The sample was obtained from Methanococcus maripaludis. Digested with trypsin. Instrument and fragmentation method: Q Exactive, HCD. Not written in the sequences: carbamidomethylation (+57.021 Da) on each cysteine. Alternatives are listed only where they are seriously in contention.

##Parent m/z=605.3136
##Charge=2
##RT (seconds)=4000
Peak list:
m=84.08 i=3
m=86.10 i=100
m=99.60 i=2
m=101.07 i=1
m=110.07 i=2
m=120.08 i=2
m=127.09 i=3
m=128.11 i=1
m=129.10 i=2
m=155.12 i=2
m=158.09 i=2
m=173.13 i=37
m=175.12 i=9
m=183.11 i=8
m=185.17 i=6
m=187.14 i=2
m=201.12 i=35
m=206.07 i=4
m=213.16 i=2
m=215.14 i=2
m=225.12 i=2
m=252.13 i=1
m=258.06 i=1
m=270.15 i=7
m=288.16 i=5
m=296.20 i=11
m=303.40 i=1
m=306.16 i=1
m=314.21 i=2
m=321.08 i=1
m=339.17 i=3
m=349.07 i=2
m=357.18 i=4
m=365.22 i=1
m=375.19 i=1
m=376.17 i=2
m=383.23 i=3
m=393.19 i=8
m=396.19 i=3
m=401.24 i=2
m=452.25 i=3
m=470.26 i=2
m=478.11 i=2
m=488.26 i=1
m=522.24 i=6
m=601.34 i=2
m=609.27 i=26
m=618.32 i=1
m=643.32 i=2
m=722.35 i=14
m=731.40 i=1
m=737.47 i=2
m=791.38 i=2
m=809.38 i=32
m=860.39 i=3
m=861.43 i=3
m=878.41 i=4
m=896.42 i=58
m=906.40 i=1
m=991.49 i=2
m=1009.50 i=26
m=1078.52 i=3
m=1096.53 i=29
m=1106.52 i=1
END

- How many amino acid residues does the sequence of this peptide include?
  It has 11 residues.

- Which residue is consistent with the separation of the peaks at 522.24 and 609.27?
  Here the gap is 87.03, a match for serine (S) with its residue mass of 87.03.

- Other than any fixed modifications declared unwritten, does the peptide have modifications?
  None to report.

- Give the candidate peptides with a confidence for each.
    ISLSSLSESMR, high, 99%

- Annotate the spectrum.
  - 86.10: Imm-L/I
- 896.42: y8
- 173.13: a2
- 201.12: b2
- 809.38: y7
- 1096.53: y10
- 609.27: y5
- 1009.50: y9
- 722.35: y6
- 296.20: b3-H2O
- 175.12: y1
- 183.11: b2-H2O
- 393.19: y3
- 270.15: SLS-H2O internal
- 522.24: y4
- 288.16: SLS internal
- 878.41: y8-H2O
- 1078.52: y10-H2O
- 396.19: y7-H2O++
- 383.23: b4-H2O
- 470.26: b5-H2O
- 314.21: b3
- 401.24: b4
- 791.38: y7-H2O
- 991.49: y9-H2O
- 376.17: y3-NH3
- 158.09: y1-NH3
- 306.16: y2
- 375.19: SLSS internal

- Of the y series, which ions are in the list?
  y1, y2, y3, y4, y5, y6, y7, y8, y9 and y10.

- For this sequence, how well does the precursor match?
  The calculated m/z comes out at 605.3108, for an error of +4.6 ppm.